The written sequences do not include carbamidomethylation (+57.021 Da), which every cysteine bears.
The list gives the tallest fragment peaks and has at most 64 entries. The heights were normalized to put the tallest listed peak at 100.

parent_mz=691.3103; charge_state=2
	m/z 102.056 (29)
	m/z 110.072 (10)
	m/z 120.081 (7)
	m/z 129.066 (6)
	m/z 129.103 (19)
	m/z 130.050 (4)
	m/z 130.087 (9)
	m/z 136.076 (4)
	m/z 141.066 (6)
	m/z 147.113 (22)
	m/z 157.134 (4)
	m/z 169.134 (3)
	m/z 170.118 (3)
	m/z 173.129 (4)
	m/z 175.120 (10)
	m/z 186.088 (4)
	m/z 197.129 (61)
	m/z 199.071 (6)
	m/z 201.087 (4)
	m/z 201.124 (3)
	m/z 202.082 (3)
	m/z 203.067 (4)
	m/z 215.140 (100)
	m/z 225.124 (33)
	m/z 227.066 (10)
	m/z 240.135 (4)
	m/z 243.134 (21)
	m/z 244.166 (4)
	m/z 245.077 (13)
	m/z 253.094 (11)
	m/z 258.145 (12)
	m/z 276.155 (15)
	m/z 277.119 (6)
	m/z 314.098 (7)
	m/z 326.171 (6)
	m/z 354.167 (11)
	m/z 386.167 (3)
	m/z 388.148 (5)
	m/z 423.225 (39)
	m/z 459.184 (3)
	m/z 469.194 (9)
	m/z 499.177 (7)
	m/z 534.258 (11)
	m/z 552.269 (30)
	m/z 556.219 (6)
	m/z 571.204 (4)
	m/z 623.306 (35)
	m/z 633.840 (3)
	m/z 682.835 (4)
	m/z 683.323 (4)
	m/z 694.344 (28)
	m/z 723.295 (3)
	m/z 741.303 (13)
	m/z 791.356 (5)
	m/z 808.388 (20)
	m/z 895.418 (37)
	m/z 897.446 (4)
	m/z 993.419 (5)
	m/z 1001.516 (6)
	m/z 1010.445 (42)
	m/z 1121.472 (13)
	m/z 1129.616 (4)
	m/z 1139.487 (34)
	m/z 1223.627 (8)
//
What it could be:
#1 ELEDSNAAEFEK (confident)
Modifications: none
Precursor error: +1.1 ppm
Explained intensity: 75%
Bonds covered: 10 of 11
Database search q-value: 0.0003
Source protein: Uncharacterized protein (SMACR_03465, A0A8S8ZXP4)
Neutral mass: 1380.606 Da
Order not shown by the fragments: E1-L2
Ions assigned: 102.056 = a1, 120.081 = imm F, 129.103 = y1-H2O, 130.087 = y1-NH3, 147.113 = y1, 186.088 = internal-NA, 201.087 = internal-AE, 202.082 = internal-SN, 203.067 = internal-DS, 215.140 = a2, 225.124 = b2-H2O, 227.066 = internal-ED-H2O, 243.134 = b2, 245.077 = internal-ED, 258.145 = y2-H2O, 276.155 = y2, 277.119 = internal-EF, 354.167 = b3-H2O, 386.167 = internal-NAAE, 388.148 = internal-DSNA, 423.225 = y3, 469.194 = b4-H2O, 534.258 = y4-H2O, 552.269 = y4, 623.306 = y5, 694.344 = y6, 741.303 = b7-H2O, 791.356 = y7-NH3, 808.388 = y7, 895.418 = y8, 993.419 = y9-NH3, 1010.445 = y9, 1121.472 = y10-H2O, 1139.487 = y10

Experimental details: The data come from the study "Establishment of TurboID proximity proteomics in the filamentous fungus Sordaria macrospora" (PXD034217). The sample was sourced from Sordaria macrospora. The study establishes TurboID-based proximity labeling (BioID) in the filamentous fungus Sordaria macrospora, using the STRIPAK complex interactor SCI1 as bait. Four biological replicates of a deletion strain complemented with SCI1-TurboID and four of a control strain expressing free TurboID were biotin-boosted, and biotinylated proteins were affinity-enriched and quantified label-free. Sample conditions: material: mycelium; medium: Sordaria Westergaard's medium with 50 nM biotin and 40 mg/L arginine; time: 4 days growth; treatment: biotin boost 10 µM, 30 min; extract: biotin affinity purification (Strep-Tactin). The protease here was trypsin. The mass spectrometer used for acquisition was Q Exactive HF. Peaks come from MaxQuant's processed lists, in which most multiply charged fragments are given as 1+.